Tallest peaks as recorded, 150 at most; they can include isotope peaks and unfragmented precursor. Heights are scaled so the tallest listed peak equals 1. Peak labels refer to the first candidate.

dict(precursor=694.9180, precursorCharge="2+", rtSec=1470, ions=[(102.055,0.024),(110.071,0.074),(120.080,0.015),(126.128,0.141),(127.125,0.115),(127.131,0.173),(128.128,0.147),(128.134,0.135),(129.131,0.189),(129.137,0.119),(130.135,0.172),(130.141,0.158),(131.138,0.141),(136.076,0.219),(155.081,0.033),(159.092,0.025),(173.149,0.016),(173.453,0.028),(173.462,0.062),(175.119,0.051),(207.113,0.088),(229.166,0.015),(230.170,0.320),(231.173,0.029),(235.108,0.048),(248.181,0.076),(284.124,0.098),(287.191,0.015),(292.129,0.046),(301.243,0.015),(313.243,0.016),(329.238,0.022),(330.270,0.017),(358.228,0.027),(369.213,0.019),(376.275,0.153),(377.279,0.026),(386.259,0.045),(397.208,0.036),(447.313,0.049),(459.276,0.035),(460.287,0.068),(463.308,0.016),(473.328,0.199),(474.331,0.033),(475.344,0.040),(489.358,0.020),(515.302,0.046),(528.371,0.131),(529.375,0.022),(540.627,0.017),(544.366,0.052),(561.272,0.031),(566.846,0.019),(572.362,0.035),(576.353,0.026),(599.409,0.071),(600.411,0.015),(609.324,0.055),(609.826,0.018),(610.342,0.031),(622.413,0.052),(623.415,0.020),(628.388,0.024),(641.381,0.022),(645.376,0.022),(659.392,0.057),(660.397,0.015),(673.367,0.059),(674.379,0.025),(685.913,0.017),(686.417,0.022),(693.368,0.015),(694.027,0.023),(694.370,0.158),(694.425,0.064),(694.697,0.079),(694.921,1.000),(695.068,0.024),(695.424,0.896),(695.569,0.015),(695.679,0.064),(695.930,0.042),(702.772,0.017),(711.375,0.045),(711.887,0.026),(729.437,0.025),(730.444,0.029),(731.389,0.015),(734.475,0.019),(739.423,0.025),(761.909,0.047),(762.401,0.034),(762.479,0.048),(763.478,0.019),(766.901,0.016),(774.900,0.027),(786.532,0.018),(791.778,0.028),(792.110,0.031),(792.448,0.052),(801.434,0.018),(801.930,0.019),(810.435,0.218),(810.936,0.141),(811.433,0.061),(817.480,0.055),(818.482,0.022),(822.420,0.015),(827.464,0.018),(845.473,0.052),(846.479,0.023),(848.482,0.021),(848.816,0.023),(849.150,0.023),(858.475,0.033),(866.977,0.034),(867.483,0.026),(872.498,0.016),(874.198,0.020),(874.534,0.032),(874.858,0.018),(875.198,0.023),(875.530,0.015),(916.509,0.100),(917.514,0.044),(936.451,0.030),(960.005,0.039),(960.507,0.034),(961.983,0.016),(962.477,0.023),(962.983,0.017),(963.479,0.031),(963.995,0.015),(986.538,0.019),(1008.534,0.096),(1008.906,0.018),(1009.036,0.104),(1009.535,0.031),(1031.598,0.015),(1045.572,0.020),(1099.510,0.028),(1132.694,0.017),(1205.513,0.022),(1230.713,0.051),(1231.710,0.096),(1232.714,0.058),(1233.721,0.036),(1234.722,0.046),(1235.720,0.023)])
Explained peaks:
126.128 → reporter
127.125 → reporter
127.131 → reporter
128.128 → reporter
128.134 → reporter
129.131 → reporter
129.137 → reporter
130.135 → reporter
130.141 → reporter
131.138 → reporter
159.092 → imm W
230.170 → tag ion
231.173 → tag ion+i
287.191 → b1
358.228 → b2
376.275 → y1
377.279 → y1+i
459.276 → b3
473.328 → y2
474.331 → y2+i
544.366 → y3
572.362 → b4
641.381 → b5-18
659.392 → b5
660.397 → b5+i
685.913 → precursor-18^2
686.417 → precursor-18^2+i
694.921 → precursor^2
695.424 → precursor^2+i
695.930 → precursor^2+2i
730.444 → y4
817.480 → y5
818.482 → y5+i
827.464 → b6-18
845.473 → b6
846.479 → b6+i
916.509 → b7
917.514 → b7+i
Sequences that fit:
#1 [+229.1629]-GATLSWAPK[+229.1629] | 99%
Modified residues: a TMT 6/10/11-plex tag on the N-terminus and a TMT 6/10/11-plex tag on K9
Formula: C59[13C]8H107N13[15N]2O16
Monoisotopic mass: 1387.8229 Da
Mass error: -1.1 ppm
Backbone bonds with an ion: 8 of 8
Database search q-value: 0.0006
From protein: Rho GTPase-activating protein 27 (ARHGAP27, Q6ZUM4)
Position in protein: 563-571
Order taken from the database: none

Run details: Taxon: Homo sapiens. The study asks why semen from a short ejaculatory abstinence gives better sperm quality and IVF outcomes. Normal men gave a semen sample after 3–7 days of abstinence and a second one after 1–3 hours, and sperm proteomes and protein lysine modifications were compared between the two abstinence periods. Conditions of this sample: material: sperm from semen; clinical group: normal. Proteins were digested with trypsin. Acquired on Orbitrap Fusion with HCD.